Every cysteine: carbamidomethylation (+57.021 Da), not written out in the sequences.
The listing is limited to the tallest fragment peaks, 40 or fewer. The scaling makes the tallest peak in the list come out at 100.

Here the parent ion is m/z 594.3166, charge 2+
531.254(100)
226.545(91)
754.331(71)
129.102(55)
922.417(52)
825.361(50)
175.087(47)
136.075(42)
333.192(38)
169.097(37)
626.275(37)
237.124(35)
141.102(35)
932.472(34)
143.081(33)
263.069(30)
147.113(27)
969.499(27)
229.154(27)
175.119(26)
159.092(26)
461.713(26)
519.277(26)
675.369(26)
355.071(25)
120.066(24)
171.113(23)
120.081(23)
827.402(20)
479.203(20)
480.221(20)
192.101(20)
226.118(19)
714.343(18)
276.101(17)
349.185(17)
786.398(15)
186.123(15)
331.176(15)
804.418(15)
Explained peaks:
ion	m/z
y1	120.066
y5	519.277
y7	675.369
y8	804.418
y10	932.472
b2	143.081
b11	969.499
y8-H2O	786.398
Leading candidate: AALGAEGVGKDVT
Match confidence: very strong, 99%
Mods: none; Molecular formula: C50H86N14O19; Mass error: -0.6 ppm; Bond coverage: 7 of 12; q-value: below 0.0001; Protein match: Theronine dehydrogenase-like Zn-dependent dehydrogenase (Ferpe_0540, H9UAY5); Position in protein: 299-311; Stretches of unproven order: G4-A5, G7-V8, G9-D11

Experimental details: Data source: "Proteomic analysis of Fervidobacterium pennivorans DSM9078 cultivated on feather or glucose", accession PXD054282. organism=Fervidobacterium pennivorans DSM 9078. Experimental condition: strain: DSM 9078; genome: CP003260. Proteolytic enzyme: trypsin. The data come from Orbitrap Exploris 480.